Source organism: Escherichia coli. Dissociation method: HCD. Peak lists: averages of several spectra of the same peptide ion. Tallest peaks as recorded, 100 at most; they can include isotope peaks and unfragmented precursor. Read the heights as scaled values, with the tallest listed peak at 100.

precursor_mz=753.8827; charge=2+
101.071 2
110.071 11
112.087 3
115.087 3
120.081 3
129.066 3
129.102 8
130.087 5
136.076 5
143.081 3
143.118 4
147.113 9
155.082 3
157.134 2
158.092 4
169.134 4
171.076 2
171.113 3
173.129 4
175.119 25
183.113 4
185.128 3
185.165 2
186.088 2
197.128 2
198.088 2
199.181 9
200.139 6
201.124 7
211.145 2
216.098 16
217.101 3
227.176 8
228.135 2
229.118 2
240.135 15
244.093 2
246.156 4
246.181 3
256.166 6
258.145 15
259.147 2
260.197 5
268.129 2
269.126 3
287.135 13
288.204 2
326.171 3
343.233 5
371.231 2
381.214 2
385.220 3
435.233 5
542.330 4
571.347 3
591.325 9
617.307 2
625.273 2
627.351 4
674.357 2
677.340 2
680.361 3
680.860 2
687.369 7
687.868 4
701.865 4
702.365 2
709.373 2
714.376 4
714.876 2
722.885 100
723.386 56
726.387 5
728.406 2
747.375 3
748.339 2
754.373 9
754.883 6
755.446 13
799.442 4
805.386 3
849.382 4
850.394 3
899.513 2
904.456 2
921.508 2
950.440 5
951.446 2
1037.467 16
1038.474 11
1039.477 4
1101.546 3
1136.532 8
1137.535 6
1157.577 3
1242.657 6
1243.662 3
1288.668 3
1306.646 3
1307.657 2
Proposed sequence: ISGLVSTTMQNEAR
Est. probability: 99%
Alternatives: none close
Theoretical neutral mass: 1505.7508 Da
From protein: Antitoxin CcdA (ccdA, P62552)
Location: 24-37
Residues the ladder does not order: I1-S2, Q10-E12
Labelled peaks: 175.119 y1, 246.156 y2, 617.307 y5, 748.339 y6, 849.382 y7, 950.440 y8, 1037.467 y9, 1136.532 y10, 1306.646 y12, 201.124 b2, 258.145 b3, 371.231 b4, 158.092 y1-NH3, 183.113 b2-H2O, 240.135 b3-H2O, 173.129 a2, 343.233 a4, 101.071 imm Q, 112.087 imm R-NH3, 259.147 b3 isotope, 850.394 y7 isotope, 951.446 y8 isotope, 1038.474 y9 isotope, 1039.477 y9 2nd isotope, 1137.535 y10 isotope, 1307.657 y12 isotope